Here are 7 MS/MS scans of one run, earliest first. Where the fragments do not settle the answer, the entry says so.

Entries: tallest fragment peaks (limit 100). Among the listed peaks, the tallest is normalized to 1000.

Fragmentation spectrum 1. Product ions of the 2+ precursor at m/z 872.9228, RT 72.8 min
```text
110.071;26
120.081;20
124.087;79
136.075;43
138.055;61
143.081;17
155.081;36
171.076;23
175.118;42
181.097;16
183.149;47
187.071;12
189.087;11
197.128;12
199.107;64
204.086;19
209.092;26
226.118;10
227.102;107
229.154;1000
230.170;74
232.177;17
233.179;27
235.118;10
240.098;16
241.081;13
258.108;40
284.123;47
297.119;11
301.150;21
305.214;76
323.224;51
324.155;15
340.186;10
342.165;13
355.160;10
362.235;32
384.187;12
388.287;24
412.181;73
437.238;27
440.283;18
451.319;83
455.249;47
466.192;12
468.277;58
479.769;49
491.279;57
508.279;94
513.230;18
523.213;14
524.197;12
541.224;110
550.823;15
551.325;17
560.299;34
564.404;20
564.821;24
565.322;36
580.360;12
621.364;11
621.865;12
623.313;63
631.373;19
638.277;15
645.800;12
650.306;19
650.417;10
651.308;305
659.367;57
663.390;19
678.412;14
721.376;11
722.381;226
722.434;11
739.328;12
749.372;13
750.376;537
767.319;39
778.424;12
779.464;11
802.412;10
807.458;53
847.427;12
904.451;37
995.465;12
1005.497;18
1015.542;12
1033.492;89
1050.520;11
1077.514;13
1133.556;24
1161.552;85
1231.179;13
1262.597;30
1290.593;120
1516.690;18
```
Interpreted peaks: 229.154 is y2 +PI; 455.249 is y4 +PE; 995.465 is y9; 362.235 is b1 +(tmtpro)-G; 491.279 is b2 +E; 651.308 is b3 +C(cam); 750.376 is b4 +V; 847.427 is b5 +P; 904.451 is b6 +G; 1033.492 is b7 +E; 1161.552 is b8 +Q; 1290.593 is b9 +E; 1516.690 is b11 +PE; 340.186 is y3-H2O; 437.238 is y4-H2O; 1077.514 is y10-NH3; 623.313 is a3; 722.381 is a4; 1005.497 is a7; 1133.556 is a8; 1262.597 is a9; 155.081 is internal-PG; 187.071 is internal-GE; 197.128 is internal-VP; 199.107 is internal-EP-CO; 209.092 is internal-EP-H2O; 227.102 is internal-EP; 240.098 is internal-EQ-H2O; 258.108 is internal-EQ; 284.123 is internal-PGE; 324.155 is internal-PEP; 355.160 is internal-QEP; 412.181 is internal-PGEQ; 541.224 is internal-PGEQE; 638.277 is internal-PGEQEP; 305.214 is whole tag
First choice: (tmtpro)-GEC(cam)VPGEQEPEPI, 0.99
Modifications: a TMTpro tag on the N-terminus and carbamidomethylation on C3; Elemental formula: C68[13C]7H118N16[15N]2O27S; Theoretical neutral mass: 1743.8310 Da; Precursor mass error: +0.0 ppm; Explained intensity: 68%; Neutral mass: 1743.831 Da

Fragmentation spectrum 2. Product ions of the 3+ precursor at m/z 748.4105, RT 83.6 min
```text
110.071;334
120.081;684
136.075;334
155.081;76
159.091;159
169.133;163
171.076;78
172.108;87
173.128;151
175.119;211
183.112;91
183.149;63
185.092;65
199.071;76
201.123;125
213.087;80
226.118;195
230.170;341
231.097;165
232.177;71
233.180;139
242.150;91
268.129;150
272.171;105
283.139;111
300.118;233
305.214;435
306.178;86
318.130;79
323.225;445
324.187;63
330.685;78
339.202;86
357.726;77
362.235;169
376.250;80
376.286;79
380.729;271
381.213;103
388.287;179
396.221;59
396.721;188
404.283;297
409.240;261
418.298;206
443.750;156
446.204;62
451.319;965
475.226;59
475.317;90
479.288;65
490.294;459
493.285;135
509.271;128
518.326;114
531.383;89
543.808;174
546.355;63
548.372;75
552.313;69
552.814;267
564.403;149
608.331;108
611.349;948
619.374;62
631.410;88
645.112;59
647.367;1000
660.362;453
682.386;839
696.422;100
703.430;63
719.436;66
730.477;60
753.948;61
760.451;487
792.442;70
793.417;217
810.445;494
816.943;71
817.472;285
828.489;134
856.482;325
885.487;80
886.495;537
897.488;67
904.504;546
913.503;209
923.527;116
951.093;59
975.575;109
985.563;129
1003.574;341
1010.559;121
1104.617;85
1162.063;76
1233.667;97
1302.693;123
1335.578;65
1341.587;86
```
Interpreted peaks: 451.319 is y1 +K(tmtpro); 611.349 is y2 +C(cam); 306.178 is y2^2+; 682.386 is y3 +A; 810.445 is y4 +Q; 923.527 is y5 +L; 1010.559 is y6 +S; 404.283 is b1 +(tmtpro)-V; 518.326 is b2 +N; 647.367 is b3 +Q(deam); 760.451 is b4 +I; 817.472 is b5 +G; 904.504 is b6 +S; 1003.574 is b7 +V; 1104.617 is b8 +T; 1233.667 is b9 +E; 793.417 is y4-NH3; 886.495 is b6-H2O; 985.563 is b7-H2O; 1302.693 is b10-H2O; 376.286 is a1; 619.374 is a3; 975.575 is a7; 173.128 is internal-VT-CO; 183.112 is internal-VT-H2O; 201.123 is internal-VT; 213.087 is internal-TE-H2O; 231.097 is internal-TE; 242.150 is internal-LQ; 300.118 is internal-TES-H2O; 318.130 is internal-TES; 305.214 is whole tag
First choice: (tmtpro)-VNQ(deam)IGSVTESLQAC(cam)K(tmtpro), 0.85; (tmtpro)-VNQ(deam)IGSVTESIQAC(cam)K(tmtpro), 0.10
Modifications: a TMTpro tag on the N-terminus, deamidation on Q3, carbamidomethylation on C14 and a TMTpro tag on K15; Elemental formula: C83[13C]14H165N21[15N]4O32S; Theoretical neutral mass: 2242.2124 Da; Precursor mass error: -1.2 ppm; Explained intensity: 49%; Neutral mass: 2242.210 Da

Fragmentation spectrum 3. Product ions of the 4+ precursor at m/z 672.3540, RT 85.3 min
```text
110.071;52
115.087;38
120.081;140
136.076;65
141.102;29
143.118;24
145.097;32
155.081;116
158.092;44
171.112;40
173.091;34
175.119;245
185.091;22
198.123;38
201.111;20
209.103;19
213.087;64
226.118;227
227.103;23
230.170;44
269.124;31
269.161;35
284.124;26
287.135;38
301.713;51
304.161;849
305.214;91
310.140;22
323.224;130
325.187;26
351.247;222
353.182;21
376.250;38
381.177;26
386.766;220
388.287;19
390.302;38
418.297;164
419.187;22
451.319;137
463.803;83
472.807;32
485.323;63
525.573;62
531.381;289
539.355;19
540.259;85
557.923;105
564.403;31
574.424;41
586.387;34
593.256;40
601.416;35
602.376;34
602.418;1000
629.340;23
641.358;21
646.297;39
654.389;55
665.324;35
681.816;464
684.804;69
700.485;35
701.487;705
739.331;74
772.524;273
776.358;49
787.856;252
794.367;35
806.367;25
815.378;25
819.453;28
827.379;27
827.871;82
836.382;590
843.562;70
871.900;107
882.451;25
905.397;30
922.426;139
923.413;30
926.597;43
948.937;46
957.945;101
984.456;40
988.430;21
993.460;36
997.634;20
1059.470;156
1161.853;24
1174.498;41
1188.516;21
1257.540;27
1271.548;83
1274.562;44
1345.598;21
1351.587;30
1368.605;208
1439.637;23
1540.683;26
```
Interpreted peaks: 175.119 is y1 +R; 304.161 is y2 +E; 419.187 is y3 +D; 665.324 is y5 +VF; 794.367 is y6 +E; 923.413 is y7 +E; 540.259 is y8^2+ +R; 646.297 is y10^2+ +PN(deam); 681.816 is y11^2+ +A; 739.331 is y12^2+ +D; 787.856 is y13^2+ +P; 525.573 is y13^3+; 836.382 is y14^2+ +P; 557.923 is y14^3+; 871.900 is y15^2+ +A; 922.426 is y16^2+ +T; 957.945 is y17^2+ +A; 993.460 is y18^2+ +A; 418.297 is b1 +(tmtpro)-L; 531.381 is b2 +L; 602.418 is b3 +A; 701.487 is b4 +V; 772.524 is b5 +A; 843.562 is b6 +A; 158.092 is y1-NH3; 287.135 is y2-NH3; 776.358 is y6-H2O; 905.397 is y7-H2O; 1274.562 is y10-NH3; 1345.598 is y11-NH3; 827.379 is y14-H2O^2+; 827.871 is y14-NH3^2+; 948.937 is y17-H2O^2+; 984.456 is y18-H2O^2+; 926.597 is b7-H2O; 997.634 is b8-H2O; 390.302 is a1; 574.424 is a3; 143.118 is internal-AV-CO; 145.097 is internal-AT-CO; 155.081 is internal-AT-H2O; 171.112 is internal-AV; 173.091 is internal-AT; 185.091 is internal-PD-CO; 213.087 is internal-PD; 284.124 is internal-PDA; 310.140 is internal-PPD; 381.177 is internal-APPD; 593.256 is internal-PPDAPN(deam); 120.081 is imm F; 305.214 is whole tag
First choice: (tmtpro)-LLAVAATAPPDAPN(deam)REEVFDER, 0.98
Modifications: a TMTpro tag on the N-terminus and deamidation on N14; Elemental formula: C112[13C]7H189N29[15N]2O39; Theoretical neutral mass: 2685.3935 Da; Precursor mass error: -2.4 ppm; Explained intensity: 72%; Neutral mass: 2685.387 Da

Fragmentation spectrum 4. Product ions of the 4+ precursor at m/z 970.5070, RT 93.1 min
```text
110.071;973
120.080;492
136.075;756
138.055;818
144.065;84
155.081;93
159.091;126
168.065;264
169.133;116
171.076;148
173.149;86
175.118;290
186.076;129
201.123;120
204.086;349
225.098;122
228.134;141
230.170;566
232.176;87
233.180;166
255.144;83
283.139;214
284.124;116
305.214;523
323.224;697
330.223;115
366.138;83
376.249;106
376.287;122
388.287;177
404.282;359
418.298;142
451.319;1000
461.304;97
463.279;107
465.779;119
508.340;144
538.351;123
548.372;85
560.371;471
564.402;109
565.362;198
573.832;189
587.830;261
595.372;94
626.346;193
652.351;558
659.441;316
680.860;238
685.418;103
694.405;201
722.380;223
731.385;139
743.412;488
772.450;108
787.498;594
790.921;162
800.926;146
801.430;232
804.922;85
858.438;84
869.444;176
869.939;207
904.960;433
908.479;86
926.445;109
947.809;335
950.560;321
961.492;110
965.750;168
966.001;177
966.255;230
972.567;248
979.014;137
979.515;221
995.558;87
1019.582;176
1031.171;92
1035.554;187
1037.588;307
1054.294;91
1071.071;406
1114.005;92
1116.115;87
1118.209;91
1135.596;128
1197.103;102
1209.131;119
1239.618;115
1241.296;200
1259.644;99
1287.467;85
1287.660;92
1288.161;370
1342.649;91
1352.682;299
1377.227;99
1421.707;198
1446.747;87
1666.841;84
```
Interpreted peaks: 451.319 is y1 +K(tmtpro); 685.418 is y3 +SF; 772.450 is y4 +S; 972.567 is y6 +SL; 743.412 is y10^2+; 800.926 is y11^2+ +D; 858.438 is y12^2+ +D; 979.014 is y14^2+ +QL; 1035.554 is y15^2+ +I; 1071.071 is y16^2+ +A; 1135.596 is y17^2+ +E; 1209.131 is y18^2+ +F; 1259.644 is y19^2+ +T; 1288.161 is y20^2+ +G; 1352.682 is y21^2+ +E; 947.809 is y22^3+ +H; 1031.171 is y24^3+ +YS; 404.282 is b1 +(tmtpro)-V; 461.304 is b2 +G; 560.371 is b3 +V; 659.441 is b4 +V; 787.498 is b5 +Q; 950.560 is b6 +Y; 1037.588 is b7 +S; 587.830 is b8^2+ +H; 652.351 is b9^2+ +E; 680.860 is b10^2+ +G; 731.385 is b11^2+ +T; 804.922 is b12^2+ +F; 869.444 is b13^2+ +E; 904.960 is b14^2+ +A; 961.492 is b15^2+ +I; 1197.103 is b19^2+; 1019.582 is b7-H2O; 722.380 is b11-H2O^2+; 376.287 is a1; 965.750 is prec-H2O^4+; 966.001 is prec-NH3^4+; 201.123 is internal-SL; 225.098 is internal-SH; 228.134 is internal-VQ; 110.071 is imm H; 120.080 is imm F; 136.075 is imm Y; 305.214 is whole tag; 801.430 is y11^2+ iso1; 869.939 is b13^2+ iso1; 966.255 is prec-NH3^4+ iso1; 979.515 is y14^2+ iso1
First choice: (tmtpro)-VGVVQYSHEGTFEAIQLDDERIDSLSSFK(tmtpro) with an M+1 precursor, 0.98
Modifications: a TMTpro tag on the N-terminus and a TMTpro tag on K29; Elemental formula: C160[13C]14H271N39[15N]4O56; Theoretical neutral mass: 3877.0031 Da; Explained intensity: 62%; Neutral mass: 3877.999 Da (M+1 peak)

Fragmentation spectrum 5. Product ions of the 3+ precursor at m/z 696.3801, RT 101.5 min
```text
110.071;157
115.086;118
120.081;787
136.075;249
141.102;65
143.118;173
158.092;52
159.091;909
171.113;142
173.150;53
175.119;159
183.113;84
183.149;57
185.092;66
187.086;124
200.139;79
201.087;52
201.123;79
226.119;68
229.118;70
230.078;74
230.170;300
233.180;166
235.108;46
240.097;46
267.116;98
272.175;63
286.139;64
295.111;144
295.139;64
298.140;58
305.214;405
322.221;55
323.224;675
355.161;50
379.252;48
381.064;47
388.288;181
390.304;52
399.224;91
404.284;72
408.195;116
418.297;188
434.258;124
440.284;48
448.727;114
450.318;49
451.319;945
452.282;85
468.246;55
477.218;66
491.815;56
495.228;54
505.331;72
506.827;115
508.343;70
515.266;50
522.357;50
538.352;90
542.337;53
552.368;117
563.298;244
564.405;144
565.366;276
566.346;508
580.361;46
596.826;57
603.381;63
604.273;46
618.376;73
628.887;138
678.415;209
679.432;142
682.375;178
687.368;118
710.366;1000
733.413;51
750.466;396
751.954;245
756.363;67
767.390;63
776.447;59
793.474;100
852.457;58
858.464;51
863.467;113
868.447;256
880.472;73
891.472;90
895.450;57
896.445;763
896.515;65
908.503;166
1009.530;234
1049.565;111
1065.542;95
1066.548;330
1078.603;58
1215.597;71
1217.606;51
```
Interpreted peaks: 451.319 is y1 +K(tmtpro); 566.346 is y2 +N(deam); 679.432 is y3 +L; 793.474 is y4 +N; 908.503 is y5 +D; 1078.603 is y7 +GL; 434.258 is b1 +(tmtpro)-E; 563.298 is b2 +E; 710.366 is b3 +F; 896.445 is b4 +W; 1009.530 is b5 +L; 1066.548 is b6 +G; 776.447 is y4-NH3; 891.472 is y5-NH3; 682.375 is a3; 868.447 is a4; 143.118 is internal-LG-CO; 171.113 is internal-LG; 201.123 is internal-LD-CO; 229.118 is internal-LD; 230.078 is internal-DN; 286.139 is internal-GLD; 399.224 is internal-LGLD; 120.081 is imm F; 159.091 is imm W; 305.214 is whole tag
First choice: (tmtpro)-EEFWLGLDNLN(deam)K(tmtpro), 0.99
Modifications: a TMTpro tag on the N-terminus, deamidation on N11 and a TMTpro tag on K12; Elemental formula: C84[13C]14H149N17[15N]4O28; Theoretical neutral mass: 2086.1232 Da; Precursor mass error: -2.3 ppm; Explained intensity: 51%; Neutral mass: 2086.118 Da

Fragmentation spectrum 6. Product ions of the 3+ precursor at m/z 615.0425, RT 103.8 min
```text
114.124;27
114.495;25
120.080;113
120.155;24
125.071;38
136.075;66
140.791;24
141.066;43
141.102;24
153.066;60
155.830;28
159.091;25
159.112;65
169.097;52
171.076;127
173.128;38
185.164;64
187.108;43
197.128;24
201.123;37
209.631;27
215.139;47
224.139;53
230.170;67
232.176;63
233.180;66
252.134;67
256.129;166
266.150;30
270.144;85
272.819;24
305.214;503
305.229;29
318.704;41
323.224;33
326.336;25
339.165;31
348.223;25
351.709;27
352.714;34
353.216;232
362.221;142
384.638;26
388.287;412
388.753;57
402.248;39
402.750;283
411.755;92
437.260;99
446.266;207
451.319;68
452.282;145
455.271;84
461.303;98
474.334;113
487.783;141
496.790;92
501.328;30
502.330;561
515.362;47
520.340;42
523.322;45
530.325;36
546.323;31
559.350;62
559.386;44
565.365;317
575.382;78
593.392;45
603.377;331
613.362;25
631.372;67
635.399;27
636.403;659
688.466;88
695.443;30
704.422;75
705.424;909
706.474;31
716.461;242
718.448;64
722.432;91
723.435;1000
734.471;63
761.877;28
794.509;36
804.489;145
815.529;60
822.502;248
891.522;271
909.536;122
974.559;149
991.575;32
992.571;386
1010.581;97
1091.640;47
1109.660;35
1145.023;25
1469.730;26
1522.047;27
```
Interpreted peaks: -
First choice: not identified
Neutral mass: 1842.106 Da

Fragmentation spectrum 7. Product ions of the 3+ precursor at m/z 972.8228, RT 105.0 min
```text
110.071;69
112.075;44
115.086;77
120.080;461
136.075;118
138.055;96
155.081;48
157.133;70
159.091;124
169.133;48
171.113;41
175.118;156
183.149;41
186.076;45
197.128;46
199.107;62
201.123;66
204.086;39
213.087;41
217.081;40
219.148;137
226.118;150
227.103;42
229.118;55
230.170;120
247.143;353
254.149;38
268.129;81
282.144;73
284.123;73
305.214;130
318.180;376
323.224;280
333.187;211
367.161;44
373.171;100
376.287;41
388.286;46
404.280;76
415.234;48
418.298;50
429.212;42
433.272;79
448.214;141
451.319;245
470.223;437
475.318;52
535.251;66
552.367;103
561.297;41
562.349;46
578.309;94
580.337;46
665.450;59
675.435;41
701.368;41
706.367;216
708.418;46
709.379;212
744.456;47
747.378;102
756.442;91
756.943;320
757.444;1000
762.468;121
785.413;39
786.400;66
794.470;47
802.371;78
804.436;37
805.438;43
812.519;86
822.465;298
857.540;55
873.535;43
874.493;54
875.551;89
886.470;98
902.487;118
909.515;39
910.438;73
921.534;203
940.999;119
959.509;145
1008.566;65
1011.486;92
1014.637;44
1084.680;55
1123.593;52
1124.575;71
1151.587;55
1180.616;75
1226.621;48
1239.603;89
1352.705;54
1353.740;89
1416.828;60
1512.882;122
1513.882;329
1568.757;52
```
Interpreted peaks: 175.118 is y1 +R; 333.187 is y3 +GT; 448.214 is y4 +D; 561.297 is y5 +I; 747.378 is y6 +W; 910.438 is y7 +Y; 1011.486 is y8 +T; 1124.575 is y9 +L; 1239.603 is y10 +D; 1568.757 is y13 +DTL; 433.272 is b1 +(tmtpro)-Q; 580.337 is b2 +F; 709.379 is b3 +E; 822.465 is b4 +I; 921.534 is b5 +V; 1008.566 is b6 +S; 1123.593 is b7 +N(deam); 1180.616 is b8 +G; 805.438 is b4-NH3; 794.470 is a4; 226.118 is internal-GPA; 284.123 is internal-PAD; 120.080 is imm F; 136.075 is imm Y; 159.091 is imm W; 305.214 is whole tag
First choice: (tmtpro)-QFEIVSN(deam)GPADTLDLTYWIDGTR, 0.90
Modifications: a TMTpro tag on the N-terminus and deamidation on N7; Elemental formula: C125[13C]7H199N29[15N]2O43; Theoretical neutral mass: 2915.4514 Da; Precursor mass error: -1.6 ppm; Explained intensity: 29%; Neutral mass: 2915.447 Da

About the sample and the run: Biological source: Homo sapiens. The peptides come from proteins digested with trypsin. Spectra from Orbitrap Exploris 480, fragmentation method HCD.